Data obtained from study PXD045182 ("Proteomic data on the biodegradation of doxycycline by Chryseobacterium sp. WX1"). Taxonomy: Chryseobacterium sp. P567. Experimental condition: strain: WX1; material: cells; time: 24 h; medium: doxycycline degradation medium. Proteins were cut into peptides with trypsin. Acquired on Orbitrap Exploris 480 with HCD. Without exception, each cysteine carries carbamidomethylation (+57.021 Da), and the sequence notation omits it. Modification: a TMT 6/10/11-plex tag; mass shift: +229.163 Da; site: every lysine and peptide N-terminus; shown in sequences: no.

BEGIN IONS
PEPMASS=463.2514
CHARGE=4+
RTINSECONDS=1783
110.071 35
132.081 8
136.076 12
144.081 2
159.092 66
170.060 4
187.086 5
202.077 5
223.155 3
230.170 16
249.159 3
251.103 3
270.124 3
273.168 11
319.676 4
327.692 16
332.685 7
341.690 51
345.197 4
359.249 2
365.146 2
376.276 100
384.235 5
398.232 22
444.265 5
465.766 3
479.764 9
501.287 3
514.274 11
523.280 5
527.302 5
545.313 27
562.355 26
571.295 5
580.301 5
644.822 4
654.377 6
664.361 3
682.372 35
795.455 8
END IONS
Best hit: DVTHIYSNEWK
Reliability: 99%
Mods: only the fixed ones
Formula: C79[13C]8H130N18[15N]2O24
Calculated monoisotopic mass: 1848.9776 Da
Mass error: -0.6 ppm
Intensity explained: 88%
Cleavages seen: 10 of 10
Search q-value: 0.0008
Observed mass: 1848.976 Da
Peak identities: 110.071 [imm H], 136.076 [imm Y], 159.092 [imm W], 230.170 [intact tag], 251.103 [int. YS], 273.168 [y2-NH3²⁺], 332.685 [b4-H2O²⁺], 341.690 [b4²⁺], 345.197 [b1], 359.249 [y1-NH3], 365.146 [int. YSN], 376.276 [y1], 398.232 [b5²⁺], 444.265 [b2], 479.764 [b6²⁺], 514.274 [b7-H2O²⁺], 523.280 [b7²⁺], 527.302 [b3-H2O], 545.313 [b3], 562.355 [y2], 571.295 [b8-H2O²⁺], 580.301 [b8²⁺], 644.822 [b9²⁺], 654.377 [a4], 664.361 [b4-H2O], 682.372 [b4], 795.455 [b5]